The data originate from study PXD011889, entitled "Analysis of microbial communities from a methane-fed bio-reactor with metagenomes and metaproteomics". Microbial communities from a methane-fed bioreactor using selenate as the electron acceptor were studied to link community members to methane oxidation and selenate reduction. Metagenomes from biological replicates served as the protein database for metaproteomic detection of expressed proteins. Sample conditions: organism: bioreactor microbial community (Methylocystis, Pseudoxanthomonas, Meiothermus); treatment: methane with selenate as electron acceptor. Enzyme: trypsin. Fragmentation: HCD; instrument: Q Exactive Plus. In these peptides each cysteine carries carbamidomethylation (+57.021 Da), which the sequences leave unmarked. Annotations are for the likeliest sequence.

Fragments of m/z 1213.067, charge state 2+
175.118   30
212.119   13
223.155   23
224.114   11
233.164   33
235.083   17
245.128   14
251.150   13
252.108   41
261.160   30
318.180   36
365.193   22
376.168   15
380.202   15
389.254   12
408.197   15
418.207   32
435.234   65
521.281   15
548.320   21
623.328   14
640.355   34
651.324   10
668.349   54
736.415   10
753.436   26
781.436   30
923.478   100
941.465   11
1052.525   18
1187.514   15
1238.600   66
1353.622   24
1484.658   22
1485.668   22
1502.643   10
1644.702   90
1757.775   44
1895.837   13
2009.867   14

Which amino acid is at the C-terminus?
R (arginine).

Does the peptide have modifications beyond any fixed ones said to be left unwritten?
Negative.

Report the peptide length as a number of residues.
19 amino acid residues.

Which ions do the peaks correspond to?
y1 175.118 | y3 435.234 | y4 548.320 | y7 923.478 | y8 1052.525 | y9 1238.600 | y10 1353.622 | y11 1484.658 | y12 1644.702 | y13 1757.775 | b2 261.160 | b3 318.180 | b6 668.349 | b7 781.436 | b8 941.465 | b10 1187.514 | b12 1502.643 | y3-17 418.207 | b6-17 651.324 | a2 233.164 | a6 640.355 | a7 753.436 | internal-HI-28 223.155 | internal-NH-28 224.114 | internal-PF 245.128 | internal-HI 251.150 | internal-NH 252.108 | internal-NHI 365.193 | internal-PFM 376.168 | internal-GVNH 408.197 | y11 isotope 1485.668

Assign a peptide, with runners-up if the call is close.
FLGVNHICMDWEPFMLPYR [very high, 99%]

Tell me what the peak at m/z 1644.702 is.
mz=1644.702; ion=y12; description=the last 12 residues (CMDWEPFMLPYR), charge 1+

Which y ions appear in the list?
y1, y3, y4, y7, y8, y9, y10, y11, y12 and y13.